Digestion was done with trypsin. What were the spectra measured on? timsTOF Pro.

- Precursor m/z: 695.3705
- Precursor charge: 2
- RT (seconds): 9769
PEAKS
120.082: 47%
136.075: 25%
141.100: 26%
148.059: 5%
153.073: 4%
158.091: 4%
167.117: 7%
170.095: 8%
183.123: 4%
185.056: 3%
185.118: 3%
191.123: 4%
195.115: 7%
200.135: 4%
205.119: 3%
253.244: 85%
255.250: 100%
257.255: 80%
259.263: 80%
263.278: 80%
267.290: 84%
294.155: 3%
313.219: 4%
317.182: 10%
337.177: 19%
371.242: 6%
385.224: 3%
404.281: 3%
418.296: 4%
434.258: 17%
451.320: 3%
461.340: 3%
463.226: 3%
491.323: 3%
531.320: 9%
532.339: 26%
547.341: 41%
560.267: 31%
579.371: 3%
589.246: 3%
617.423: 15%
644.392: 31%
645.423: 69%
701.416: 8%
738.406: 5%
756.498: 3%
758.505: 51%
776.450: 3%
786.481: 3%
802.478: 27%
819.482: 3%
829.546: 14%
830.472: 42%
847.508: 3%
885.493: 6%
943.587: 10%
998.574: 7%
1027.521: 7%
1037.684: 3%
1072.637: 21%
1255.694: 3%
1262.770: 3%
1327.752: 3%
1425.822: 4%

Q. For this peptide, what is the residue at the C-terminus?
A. Glutamate, E.

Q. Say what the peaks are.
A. 148.059 y1; 463.226 y4; 560.267 y5; 434.258 b1; 547.341 b2; 644.392 b3; 830.472 b4; 802.478 a4; 120.082 imm. F

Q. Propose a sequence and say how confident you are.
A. (tmtpro)-ELPWPPAFE [0.98]

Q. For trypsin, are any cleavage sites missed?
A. Zero missed sites.